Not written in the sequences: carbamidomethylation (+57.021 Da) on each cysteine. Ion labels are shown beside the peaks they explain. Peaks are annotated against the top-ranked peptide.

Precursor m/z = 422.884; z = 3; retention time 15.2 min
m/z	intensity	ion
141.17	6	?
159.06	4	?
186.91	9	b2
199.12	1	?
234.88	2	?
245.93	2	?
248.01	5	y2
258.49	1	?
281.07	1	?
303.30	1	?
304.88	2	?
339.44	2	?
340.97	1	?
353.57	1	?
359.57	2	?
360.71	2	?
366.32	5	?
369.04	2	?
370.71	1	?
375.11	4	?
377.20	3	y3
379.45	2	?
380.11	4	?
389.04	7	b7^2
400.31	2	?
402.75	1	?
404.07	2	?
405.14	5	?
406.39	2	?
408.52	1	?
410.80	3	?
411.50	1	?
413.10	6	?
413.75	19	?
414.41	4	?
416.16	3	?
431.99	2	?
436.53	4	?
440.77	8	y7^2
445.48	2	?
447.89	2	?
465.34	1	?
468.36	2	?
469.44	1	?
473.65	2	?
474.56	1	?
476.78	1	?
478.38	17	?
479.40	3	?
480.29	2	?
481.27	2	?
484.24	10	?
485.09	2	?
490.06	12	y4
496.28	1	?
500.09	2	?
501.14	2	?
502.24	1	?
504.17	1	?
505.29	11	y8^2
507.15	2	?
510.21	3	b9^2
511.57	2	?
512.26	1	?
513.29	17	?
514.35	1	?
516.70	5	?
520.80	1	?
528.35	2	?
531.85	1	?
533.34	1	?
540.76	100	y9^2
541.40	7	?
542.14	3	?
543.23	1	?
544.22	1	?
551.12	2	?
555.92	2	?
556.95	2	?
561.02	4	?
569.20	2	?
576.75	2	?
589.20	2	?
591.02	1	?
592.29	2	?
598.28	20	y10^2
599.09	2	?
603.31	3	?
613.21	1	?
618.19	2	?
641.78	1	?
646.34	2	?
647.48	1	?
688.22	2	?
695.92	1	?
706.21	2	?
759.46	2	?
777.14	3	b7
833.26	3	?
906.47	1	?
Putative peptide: ADAERYAIETK
Reliability: confident
Mods: none; Calculated monoisotopic mass: 1265.6252 Da; Bond coverage: 7 of 10; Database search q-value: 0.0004; Source protein: Flotillin (C8U37_10422, A0A2T5INH4); Protein positions: 325-335; Species: Trichococcus patagoniensis; Precursor neutral mass: 1265.630 Da; Order not shown by the fragments: R5-A7, T10-K11

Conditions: The sample was prepared from Trichococcus patagoniensis. Sample conditions: strain: DSM 18806T; material: cells; treatment: growth at 0 °C; extract: French press lysate, in-gel tryptic digest; fraction: gel slice b. The proteins had been digested by trypsin. MS instrument: LTQ Orbitrap | fragmentation: CID. Fragments were measured at unit resolution, so match them within 0.5 m/z.